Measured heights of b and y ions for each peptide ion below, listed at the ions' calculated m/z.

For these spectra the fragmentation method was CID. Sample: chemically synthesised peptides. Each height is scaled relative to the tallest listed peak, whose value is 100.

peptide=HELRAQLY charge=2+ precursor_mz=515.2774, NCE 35
    182.081, 5.00 [y1]
    267.109, 25.00 [b2]
    268.651, 3.00 [b4++]
    295.165, 7.00 [y2]
    368.198, 56.98 [b6++]
    380.193, 2.00 [b3]
    424.741, 100.00 [b7++]
    494.261, 2.00 [y4]
    536.294, 4.00 [b4]
    607.331, 3.00 [b5]
    650.362, 10.00 [y5]
    735.390, 22.00 [b6]
    763.446, 64.01 [y6]
    848.474, 10.00 [b7]
    892.489, 37.99 [y7]

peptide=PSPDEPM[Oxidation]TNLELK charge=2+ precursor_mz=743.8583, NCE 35
    260.197, 3.00 [y2]
    397.172, 4.00 [b4]
    481.255, 1.00 [y8++]
    502.324, 2.00 [y4]
    526.214, 8.00 [b5]
    616.366, 1.00 [y5]
    651.816, 100.00 [y11++]
    695.332, 9.00 [y12++]
    717.414, 2.00 [y6]
    770.303, 2.00 [b7]
    961.502, 25.00 [y8]
    1090.545, 9.00 [y9]
    1098.477, 1.00 [b10]
    1205.572, 2.00 [y10]
    1227.520, 3.00 [b11]
    1302.625, 7.00 [y11]
    1340.604, 2.00 [b12]

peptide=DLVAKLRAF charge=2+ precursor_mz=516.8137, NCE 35
    229.118, 35.01 [b2]
    237.123, 1.00 [y2]
    317.705, 9.00 [y5++]
    320.705, 1.00 [b6++]
    328.187, 26.00 [b3]
    353.224, 18.99 [y6++]
    393.224, 14.00 [y3]
    399.224, 32.01 [b4]
    402.758, 81.01 [y7++]
    434.274, 15.00 [b8++]
    459.300, 58.01 [y8++]
    506.309, 43.99 [y4]
    527.319, 1.00 [b5]
    634.404, 43.99 [y5]
    640.403, 6.00 [b6]
    705.441, 100.00 [y6]
    796.504, 2.00 [b7]
    804.509, 22.00 [y7]

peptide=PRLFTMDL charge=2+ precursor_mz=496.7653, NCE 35
    247.129, 17.00 [y2]
    254.161, 4.00 [b2]
    367.245, 2.00 [b3]
    373.705, 1.00 [b6++]
    378.169, 4.00 [y3]
    431.218, 100.00 [b7++]
    479.217, 15.00 [y4]
    514.314, 10.00 [b4]
    615.361, 10.00 [b5]
    626.285, 1.00 [y5]
    739.370, 2.00 [y6]
    746.402, 29.00 [b6]
    861.429, 20.00 [b7]